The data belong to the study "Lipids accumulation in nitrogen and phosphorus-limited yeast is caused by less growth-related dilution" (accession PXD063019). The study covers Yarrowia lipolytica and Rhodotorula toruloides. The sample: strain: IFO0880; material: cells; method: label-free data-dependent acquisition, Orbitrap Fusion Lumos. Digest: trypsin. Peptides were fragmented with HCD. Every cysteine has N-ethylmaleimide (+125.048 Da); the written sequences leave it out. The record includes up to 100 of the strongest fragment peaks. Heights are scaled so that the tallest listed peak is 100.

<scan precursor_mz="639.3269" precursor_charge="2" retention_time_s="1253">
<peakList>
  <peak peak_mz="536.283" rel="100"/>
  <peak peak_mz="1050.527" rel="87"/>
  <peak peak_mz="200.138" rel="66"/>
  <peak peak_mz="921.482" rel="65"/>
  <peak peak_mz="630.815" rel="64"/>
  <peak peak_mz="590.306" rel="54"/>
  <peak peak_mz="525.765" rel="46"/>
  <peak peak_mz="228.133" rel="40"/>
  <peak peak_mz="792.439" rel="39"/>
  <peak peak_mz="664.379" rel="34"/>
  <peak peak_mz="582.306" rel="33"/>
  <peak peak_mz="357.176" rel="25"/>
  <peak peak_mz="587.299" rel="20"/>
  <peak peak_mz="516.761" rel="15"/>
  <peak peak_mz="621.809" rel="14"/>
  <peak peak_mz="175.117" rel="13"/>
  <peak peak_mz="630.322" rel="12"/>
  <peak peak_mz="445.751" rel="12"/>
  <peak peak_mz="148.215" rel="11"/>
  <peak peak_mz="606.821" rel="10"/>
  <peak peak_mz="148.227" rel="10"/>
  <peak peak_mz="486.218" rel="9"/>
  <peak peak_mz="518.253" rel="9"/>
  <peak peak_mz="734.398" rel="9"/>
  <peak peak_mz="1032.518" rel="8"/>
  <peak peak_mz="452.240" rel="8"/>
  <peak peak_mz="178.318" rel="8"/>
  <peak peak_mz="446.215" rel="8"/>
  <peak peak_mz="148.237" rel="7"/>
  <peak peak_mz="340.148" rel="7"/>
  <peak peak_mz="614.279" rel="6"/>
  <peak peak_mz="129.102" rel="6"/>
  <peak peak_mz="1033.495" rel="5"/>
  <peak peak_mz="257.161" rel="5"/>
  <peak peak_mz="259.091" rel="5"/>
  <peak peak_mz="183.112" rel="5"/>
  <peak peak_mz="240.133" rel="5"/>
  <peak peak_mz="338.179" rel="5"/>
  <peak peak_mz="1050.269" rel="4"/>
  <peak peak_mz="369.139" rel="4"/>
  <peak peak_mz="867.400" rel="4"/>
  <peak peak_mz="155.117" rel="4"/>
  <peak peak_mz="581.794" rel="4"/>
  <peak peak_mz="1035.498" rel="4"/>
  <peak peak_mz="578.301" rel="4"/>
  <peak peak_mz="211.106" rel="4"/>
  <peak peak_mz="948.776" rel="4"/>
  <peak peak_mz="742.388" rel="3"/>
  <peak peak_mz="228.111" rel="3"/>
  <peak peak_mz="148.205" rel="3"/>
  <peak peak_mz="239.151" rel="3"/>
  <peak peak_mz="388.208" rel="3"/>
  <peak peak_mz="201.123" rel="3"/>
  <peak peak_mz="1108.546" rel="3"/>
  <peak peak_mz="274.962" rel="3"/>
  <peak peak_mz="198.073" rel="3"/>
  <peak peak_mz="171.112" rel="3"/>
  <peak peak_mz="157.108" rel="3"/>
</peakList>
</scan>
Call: NLEEQKPTYR (confident)
Modified residues: none; Calculated monoisotopic mass: 1276.6412 Da; Mass error: -1.5 ppm; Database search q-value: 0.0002; Residues whose order the peaks leave open: P7-T8
Fragment assignments: y1-H2O 157.108; y1 175.117; a2 200.138; b2-NH3 211.106; b2 228.133; int. QK 257.161; int. EE 259.091; y2 338.179; b3-NH3 340.148; b3 357.176; y6-NH3²⁺ 388.208; y7-H2O²⁺ 452.240; b4 486.218; y8-H2O²⁺ 516.761; y8²⁺ 525.765; y4 536.283; y9²⁺ 582.306; b5 614.279; prec-H2O²⁺ 630.322; prec-NH3²⁺ 630.815; y5 664.379; b6 742.388; y6 792.439; y7 921.482; y8-H2O 1032.518; y8-NH3 1033.495; y8 1050.527